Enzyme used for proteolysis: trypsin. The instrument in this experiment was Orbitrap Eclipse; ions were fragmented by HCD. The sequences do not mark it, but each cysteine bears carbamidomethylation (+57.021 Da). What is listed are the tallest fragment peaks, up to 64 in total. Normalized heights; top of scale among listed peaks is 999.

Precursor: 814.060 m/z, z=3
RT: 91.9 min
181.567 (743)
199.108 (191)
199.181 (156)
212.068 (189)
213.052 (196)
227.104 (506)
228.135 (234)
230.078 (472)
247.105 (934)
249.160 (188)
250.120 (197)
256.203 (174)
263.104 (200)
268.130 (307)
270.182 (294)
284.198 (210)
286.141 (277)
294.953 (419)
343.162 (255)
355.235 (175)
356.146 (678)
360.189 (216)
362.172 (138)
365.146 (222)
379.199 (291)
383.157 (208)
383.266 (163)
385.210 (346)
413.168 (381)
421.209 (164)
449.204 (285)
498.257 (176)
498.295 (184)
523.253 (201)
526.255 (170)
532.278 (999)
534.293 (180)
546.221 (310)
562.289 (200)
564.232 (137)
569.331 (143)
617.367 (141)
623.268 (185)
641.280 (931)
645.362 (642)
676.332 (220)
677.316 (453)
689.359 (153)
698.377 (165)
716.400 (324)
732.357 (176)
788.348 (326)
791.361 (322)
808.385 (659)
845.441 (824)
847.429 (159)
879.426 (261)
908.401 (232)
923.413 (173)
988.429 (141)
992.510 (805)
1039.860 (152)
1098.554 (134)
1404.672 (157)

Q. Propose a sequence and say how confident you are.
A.
- FDVK(+42.01)IAEFPEEGIDPSTYLNN [99%]

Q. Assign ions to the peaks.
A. b4 = 532.278, y2 = 247.105, int PEEGID = 641.280, b7 = 845.441, b8 = 992.510, int PEE = 356.146, y7 = 808.385, b5 = 645.362, y2-NH3 = 230.078, int PEEG = 413.168, int DVK(+42.01) = 385.210, b6 = 716.400, y7-NH3 = 791.361, int PSTY = 449.204, int GID = 286.141, y3-NH3 = 343.162, int PSTYLN = 676.332, y3 = 360.189, y4 = 523.253, b2 = 263.104, int PSTYL = 562.289, int DVK(+42.01)I = 498.295, int K(+42.01)IA = 355.235, y8 = 923.413, int PEEGI = 526.255, int VK(+42.01)I = 383.266, b12 = 1404.672, a5 = 617.367, b3 = 362.172

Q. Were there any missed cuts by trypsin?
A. Count: 0.

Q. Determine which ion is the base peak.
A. m/z 532.278: b4, the first 4 residues (FDVK), charge 1+.